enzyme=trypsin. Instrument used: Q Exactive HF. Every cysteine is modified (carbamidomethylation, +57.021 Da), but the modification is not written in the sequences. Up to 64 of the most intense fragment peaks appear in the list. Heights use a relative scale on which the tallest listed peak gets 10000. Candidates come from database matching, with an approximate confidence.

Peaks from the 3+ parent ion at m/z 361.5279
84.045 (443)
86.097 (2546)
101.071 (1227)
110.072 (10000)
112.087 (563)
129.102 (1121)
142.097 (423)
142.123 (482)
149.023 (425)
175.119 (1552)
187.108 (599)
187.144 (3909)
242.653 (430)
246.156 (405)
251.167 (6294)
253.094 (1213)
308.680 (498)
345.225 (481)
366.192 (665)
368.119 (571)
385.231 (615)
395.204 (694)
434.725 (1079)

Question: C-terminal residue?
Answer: Arginine (R).

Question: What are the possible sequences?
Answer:
1. TLHDDVRAR	almost certain, 99%

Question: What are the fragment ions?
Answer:
- 110.072: Imm-H
- 251.167: y_4(2+)
- 187.144: a_2
- 86.097: Imm-L/I
- 175.119: y_1
- 253.094: internal HD
- 434.725: y_7(2+)
- 366.192: y_6(2+)
- 385.231: y_3-NH3
- 368.119: internal HDD
- 112.087: Imm-R-NH3
- 308.680: y_5(2+)
- 242.653: y_4-NH3(2+)
- 246.156: y_2

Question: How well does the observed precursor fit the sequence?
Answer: The calculated value is m/z 361.5282, and the resulting error is -0.9 ppm.